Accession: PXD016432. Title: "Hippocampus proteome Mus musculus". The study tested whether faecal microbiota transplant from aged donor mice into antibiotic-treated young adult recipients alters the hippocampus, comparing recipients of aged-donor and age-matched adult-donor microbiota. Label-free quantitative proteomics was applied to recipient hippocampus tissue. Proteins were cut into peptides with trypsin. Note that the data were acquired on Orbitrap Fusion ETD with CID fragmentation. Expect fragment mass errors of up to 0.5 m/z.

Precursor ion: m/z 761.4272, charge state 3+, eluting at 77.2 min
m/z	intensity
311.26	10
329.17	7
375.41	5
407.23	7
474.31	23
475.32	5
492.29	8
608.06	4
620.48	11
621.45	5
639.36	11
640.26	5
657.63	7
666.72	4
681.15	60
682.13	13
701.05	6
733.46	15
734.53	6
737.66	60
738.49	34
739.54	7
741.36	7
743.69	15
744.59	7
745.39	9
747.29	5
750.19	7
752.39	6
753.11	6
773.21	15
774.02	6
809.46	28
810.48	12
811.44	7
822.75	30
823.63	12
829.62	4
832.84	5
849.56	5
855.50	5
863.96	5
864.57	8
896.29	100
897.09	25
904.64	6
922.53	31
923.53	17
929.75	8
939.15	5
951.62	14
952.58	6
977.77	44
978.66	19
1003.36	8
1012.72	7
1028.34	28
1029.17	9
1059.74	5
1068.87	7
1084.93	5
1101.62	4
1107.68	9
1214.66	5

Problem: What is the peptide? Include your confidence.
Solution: {"[Carbamyl]-ALTYFVALPGVGVSMLNVFLK": "probable"}

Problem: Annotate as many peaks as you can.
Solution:
896.29  y17++
737.66  y14++
681.15  y13++
977.77  y18++
922.53  b8+
822.75  y16++
1028.34  y19++
809.46  b7+
474.31  b4-H2O+
923.53  b8+ isotope
733.46  y6+
773.21  y15++
951.62  y8+
810.48  b7+ isotope
620.48  y5+
639.36  b5+
1107.68  y10+
492.29  b4+
864.57  y7+
407.23  y3+
329.17  b3+
734.53  y6+ isotope
952.58  y8+ isotope
701.05  b14-H2O++
621.45  y5+ isotope
640.26  b5+ isotope
475.32  b4-H2O+ isotope
1214.66  b12-H2O+

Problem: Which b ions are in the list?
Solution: b3, b4, b5, b7 and b8.

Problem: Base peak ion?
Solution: The ion y17++ accounts for m/z 896.29: the last 17 residues (FVALPGVGVSMLNVFLK), charge 2+.